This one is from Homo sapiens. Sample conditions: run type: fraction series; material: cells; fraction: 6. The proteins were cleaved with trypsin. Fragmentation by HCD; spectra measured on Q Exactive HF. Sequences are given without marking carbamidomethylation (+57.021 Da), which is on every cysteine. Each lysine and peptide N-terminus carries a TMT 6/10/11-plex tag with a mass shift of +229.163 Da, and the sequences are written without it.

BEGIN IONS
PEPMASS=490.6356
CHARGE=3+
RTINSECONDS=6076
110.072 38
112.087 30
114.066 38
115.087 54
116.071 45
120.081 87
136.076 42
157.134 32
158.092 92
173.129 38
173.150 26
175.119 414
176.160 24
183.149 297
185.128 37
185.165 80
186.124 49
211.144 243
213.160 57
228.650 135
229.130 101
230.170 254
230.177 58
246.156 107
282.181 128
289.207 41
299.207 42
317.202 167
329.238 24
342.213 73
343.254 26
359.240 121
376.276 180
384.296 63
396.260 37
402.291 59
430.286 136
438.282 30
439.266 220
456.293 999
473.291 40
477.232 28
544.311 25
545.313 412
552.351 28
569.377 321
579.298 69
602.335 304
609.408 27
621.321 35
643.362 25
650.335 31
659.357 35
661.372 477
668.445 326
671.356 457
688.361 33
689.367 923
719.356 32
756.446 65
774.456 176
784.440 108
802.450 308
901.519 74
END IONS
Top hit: SIDGSIVLPLAR (99%)
PTMs: only the fixed ones
Theoretical neutral mass: 1468.8816 Da
Cleavages seen: 11 of 11
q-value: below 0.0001
Source protein: Endoplasmic reticulum transmembrane helix translocase (ATP13A1, Q9HD20)
Position in protein: 786-797
Species: Homo sapiens
Measured neutral mass: 1468.885 Da
Residues the ladder does not order: none
Peak labels:
  175.12 y1
  246.16 y2
  359.24 y3
  456.29 y4
  228.65 y4^2
  569.38 y5
  668.45 y6
  317.20 b1
  430.29 b2
  545.31 b3
  602.34 b4
  689.37 b5
  802.45 b6
  901.52 b7
  158.09 y1-NH3
  229.13 y2-NH3
  342.21 y3-NH3
  438.28 y4-H2O
  439.27 y4-NH3
  552.35 y5-NH3
  671.36 b5-H2O
  784.44 b6-H2O
  289.21 a1
  402.29 a2
  661.37 a5
  774.46 a6
  157.13 int LA-CO
  183.15 int LP-CO
  185.13 int LA
  185.17 int IV-CO
  211.14 int LP
  213.16 int IV
  282.18 int PLA
  112.09 imm(R-NH3)
  230.17 intact tag